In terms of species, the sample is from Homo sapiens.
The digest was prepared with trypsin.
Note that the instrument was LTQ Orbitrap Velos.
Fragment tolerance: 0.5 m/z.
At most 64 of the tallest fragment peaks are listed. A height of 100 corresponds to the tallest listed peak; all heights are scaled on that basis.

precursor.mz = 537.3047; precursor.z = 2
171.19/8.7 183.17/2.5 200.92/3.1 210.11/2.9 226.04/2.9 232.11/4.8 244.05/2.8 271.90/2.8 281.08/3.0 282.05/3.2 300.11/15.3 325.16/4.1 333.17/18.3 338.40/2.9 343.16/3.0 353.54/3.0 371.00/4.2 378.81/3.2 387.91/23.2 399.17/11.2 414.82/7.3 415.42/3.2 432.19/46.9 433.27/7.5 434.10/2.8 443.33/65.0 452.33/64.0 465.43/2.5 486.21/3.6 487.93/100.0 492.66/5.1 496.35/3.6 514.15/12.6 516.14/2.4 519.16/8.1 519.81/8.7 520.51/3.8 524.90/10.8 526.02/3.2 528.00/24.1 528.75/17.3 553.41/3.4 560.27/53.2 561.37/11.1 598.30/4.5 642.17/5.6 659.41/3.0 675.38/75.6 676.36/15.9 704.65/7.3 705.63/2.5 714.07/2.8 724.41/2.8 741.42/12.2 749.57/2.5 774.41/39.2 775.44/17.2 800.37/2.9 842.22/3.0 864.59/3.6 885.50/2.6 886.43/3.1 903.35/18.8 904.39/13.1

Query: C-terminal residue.
R (arginine).

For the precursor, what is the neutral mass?
With 1.00728 as the proton mass, (m/z − 1.00728) × 2 = 1072.595 Da.

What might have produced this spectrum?
1. VAEITKEQR (confidence 95%)

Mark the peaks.
171.19: b2, 282.05: b3-H2O, 300.11: b3, 387.91: y6++, 432.19: y3, 433.27: y3 M+1, 443.33: y7-H2O++, 452.33: y7++, 486.21: a5, 487.93: y8++, 514.15: b5, 528.00: precursor-H2O++, 560.27: y4, 561.37: y4 M+1, 774.41: y6, 775.44: y6 M+1, 885.50: y7-H2O, 886.43: y7-NH3, 903.35: y7, 904.39: y7 M+1

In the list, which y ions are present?
y3, y4, y6, y7 and y8.

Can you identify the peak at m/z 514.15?
Ion: b5. m/z: 514.15. Corresponds to the first 5 residues (VAEIT), charge 1+.

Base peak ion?
m/z 487.93 is due to y8++, that is, the last 8 residues (AEITKEQR), charge 2+.